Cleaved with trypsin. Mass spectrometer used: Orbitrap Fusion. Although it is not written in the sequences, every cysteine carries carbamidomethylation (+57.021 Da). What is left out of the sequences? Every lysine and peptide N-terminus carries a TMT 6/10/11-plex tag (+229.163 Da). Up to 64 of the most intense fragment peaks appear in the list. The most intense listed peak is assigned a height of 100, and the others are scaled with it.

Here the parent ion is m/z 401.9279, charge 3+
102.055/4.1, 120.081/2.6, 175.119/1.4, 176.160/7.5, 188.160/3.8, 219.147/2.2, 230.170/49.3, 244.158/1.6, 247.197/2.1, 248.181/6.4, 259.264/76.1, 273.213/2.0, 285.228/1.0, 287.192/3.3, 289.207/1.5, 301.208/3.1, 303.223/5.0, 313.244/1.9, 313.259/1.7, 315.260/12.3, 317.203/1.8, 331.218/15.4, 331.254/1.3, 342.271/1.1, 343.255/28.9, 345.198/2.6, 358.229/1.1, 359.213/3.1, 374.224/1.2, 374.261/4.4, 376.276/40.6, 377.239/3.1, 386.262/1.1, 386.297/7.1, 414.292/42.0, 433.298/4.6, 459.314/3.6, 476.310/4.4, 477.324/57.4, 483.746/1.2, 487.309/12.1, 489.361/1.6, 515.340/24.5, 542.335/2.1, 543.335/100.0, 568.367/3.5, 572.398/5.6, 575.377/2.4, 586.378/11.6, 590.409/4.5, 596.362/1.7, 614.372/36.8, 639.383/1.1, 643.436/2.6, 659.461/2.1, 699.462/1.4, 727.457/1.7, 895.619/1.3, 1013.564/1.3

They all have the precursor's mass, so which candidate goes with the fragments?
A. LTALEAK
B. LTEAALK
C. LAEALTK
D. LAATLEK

C fits best. b and y ions matched: 3 for A, 3 for B, 8 for C and 5 for D.

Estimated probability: 99%
Fragment ions:
- b3, 543.34
- y2, 477.32
- whole tag, 230.17
- b2, 414.29
- y1, 376.28
- b4, 614.37
- b1, 343.26
- a3, 515.34
- a1, 315.26
- a4, 586.38
- a2, 386.30
- y3-H2O, 572.40
- y3, 590.41
- E immonium, 102.06
- y2-H2O, 459.31
- y3-NH3++, 287.19
- y4-H2O, 643.44
- b5, 727.46
- b4-H2O, 596.36
- a5, 699.46